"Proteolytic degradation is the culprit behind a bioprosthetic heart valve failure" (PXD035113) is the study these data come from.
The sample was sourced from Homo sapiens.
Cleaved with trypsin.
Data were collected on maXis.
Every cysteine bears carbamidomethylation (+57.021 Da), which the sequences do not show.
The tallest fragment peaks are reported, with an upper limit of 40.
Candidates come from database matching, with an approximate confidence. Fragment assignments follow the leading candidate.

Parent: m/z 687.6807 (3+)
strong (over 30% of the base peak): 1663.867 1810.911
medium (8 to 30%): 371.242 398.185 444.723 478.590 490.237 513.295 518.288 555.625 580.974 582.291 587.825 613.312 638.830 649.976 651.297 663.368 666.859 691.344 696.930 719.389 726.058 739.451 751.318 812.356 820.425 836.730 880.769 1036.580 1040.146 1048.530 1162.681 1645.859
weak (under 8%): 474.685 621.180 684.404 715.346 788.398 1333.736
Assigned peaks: none
Interpretation: unidentified